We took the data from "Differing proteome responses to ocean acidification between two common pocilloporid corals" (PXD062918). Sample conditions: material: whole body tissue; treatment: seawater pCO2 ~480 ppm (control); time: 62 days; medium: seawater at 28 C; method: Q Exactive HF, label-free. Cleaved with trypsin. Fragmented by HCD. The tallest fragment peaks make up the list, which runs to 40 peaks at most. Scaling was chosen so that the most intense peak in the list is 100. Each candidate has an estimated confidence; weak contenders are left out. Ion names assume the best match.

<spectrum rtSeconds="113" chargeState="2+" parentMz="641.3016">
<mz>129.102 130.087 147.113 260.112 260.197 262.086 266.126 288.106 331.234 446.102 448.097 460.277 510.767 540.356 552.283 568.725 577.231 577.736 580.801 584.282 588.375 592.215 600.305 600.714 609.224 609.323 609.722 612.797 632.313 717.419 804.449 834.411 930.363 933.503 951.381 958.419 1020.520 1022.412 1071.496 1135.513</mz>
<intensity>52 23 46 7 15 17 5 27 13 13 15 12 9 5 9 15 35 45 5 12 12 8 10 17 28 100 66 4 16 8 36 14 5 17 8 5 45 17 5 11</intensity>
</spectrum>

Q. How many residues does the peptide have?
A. Its length is 12 residues.

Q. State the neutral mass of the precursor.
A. 1280.589 Da = 2 × (m/z − 1.00728).

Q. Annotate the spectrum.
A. 129.10 -> y(1)-H2O; 130.09 -> y(1)-NH3; 147.11 -> y(1); 260.20 -> y(2); 262.09 -> b(3); 331.23 -> y(3); 460.28 -> y(4); 510.77 -> y(9)++; 552.28 -> y(10)-CH4SO++; 584.28 -> y(10)++; 588.38 -> y(5); 612.80 -> y(11)++; 717.42 -> y(6); 804.45 -> y(7); 933.50 -> y(8); 951.38 -> b(9); 958.42 -> b(10)-CH4SO; 1020.52 -> y(9); 1022.41 -> b(10); 1071.50 -> b(11)-CH4SO; 1135.51 -> b(11)

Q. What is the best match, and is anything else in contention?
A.
1. GGM[Oxidation]SESEKEALK, probability 0.99

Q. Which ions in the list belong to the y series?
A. y1, y2, y3, y4, y5, y6, y7, y8, y9, y10 and y11.

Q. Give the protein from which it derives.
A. DnaJ-like subfamily B member 11 (Dnajb11, A0A2B4SK59), residues 331 to 342.